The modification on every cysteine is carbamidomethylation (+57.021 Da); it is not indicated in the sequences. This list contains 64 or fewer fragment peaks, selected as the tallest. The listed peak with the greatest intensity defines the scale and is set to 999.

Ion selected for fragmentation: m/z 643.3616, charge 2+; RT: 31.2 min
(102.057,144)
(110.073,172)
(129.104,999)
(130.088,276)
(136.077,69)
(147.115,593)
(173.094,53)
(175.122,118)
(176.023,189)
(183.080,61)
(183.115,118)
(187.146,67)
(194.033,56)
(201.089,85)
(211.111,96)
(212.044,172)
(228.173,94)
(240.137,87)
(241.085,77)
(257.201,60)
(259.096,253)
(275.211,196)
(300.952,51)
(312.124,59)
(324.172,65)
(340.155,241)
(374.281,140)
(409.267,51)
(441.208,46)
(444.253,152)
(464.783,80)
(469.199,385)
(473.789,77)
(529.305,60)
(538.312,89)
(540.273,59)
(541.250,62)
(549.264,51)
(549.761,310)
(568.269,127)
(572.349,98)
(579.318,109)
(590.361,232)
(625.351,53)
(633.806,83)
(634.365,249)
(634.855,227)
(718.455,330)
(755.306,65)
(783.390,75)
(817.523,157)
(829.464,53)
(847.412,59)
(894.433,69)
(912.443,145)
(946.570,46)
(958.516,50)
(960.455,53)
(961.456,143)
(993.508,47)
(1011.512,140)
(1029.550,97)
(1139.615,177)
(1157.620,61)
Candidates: {"[Gln->pyro-Glu]-QVEEVKSEVKK": 0.99}
Modified residues: cyclisation to pyroglutamate on the N-terminus | Molecular formula: C56H96N14O20 | Monoisotopic mass: 1284.6925 Da | Mass error: +12.5 ppm | Share of listed intensity explained: 67% | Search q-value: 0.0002 | From protein: YtxH domain-containing protein (RAK27_06805, A0AAW9K207) | Residues: 167-177
Matched peaks: 102.057 -> E immonium, 129.104 -> y1-H2O, 130.088 -> y1-NH3, 147.115 -> y1, 183.115 -> a2, 211.111 -> b2, 228.173 -> int. VK, 241.085 -> int. EE-H2O, 257.201 -> y2-H2O, 259.096 -> int. EE, 275.211 -> y2, 340.155 -> b3, 374.281 -> y3, 409.267 -> y7^2, 444.253 -> int. EVKS, 464.783 -> y8-H2O^2, 469.199 -> b4, 473.789 -> y8^2, 529.305 -> y9-H2O^2, 538.312 -> y9^2, 540.273 -> a5, 568.269 -> b5, 572.349 -> y5-H2O, 590.361 -> y5, 634.855 -> precursor-NH3^2, 718.455 -> y6, 817.523 -> y7, 894.433 -> b8-H2O, 912.443 -> b8, 946.570 -> y8, 993.508 -> b9-H2O, 1011.512 -> b9, 1139.615 -> b10

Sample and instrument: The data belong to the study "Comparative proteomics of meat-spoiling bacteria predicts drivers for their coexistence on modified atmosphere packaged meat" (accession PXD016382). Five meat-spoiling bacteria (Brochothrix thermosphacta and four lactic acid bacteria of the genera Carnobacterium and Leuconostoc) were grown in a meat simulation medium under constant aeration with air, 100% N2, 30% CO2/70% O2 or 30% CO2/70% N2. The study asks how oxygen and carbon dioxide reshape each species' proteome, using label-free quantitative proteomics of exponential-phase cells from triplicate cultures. Conditions of this sample: material: bacterial cells; medium: meat simulation medium; time: exponential growth phase. Enzymatic digestion was performed using trypsin. The mass spectrometer used was Q Exactive HF-X, with HCD as the fragmentation method.